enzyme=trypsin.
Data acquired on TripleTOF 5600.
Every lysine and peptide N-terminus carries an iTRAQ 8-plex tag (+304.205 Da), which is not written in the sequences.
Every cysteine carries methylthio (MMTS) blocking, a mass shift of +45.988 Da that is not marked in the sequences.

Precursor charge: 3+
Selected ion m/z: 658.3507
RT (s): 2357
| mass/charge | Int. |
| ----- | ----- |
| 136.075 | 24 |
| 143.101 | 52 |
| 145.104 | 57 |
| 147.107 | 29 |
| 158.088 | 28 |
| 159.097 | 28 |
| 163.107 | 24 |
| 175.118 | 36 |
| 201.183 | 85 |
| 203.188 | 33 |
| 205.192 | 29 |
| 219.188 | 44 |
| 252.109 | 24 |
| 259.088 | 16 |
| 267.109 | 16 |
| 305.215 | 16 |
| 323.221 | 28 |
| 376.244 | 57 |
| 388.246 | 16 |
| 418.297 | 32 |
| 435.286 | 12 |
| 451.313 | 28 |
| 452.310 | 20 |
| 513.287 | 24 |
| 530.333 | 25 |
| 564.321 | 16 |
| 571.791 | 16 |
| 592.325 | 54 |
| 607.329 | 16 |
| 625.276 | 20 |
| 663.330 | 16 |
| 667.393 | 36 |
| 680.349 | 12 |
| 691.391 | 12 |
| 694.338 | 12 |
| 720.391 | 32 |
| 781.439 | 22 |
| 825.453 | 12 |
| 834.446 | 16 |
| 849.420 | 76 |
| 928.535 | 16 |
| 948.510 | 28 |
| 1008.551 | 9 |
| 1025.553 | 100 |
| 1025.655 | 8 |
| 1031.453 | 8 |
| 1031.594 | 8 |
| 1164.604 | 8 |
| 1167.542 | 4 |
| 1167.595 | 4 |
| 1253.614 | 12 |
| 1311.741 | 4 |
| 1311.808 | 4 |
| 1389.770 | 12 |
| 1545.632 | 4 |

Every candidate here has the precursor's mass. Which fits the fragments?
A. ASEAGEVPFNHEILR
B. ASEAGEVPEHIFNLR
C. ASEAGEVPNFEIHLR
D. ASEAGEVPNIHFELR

Option A, ASEAGEVPFNHEILR.

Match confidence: confident, 99%
Assignments:
175.118,y(1)
305.215,cleaved tag
376.244,b(1)
435.286,a(2)
513.287,y(8)^2
530.333,y(4)
564.321,a(3)
592.325,b(3)
625.276,int(PFNHE)
667.393,y(5)
720.391,b(5)
781.439,y(6)
849.420,b(6)
948.510,b(7)
1008.551,y(8)-17
1025.553,y(8)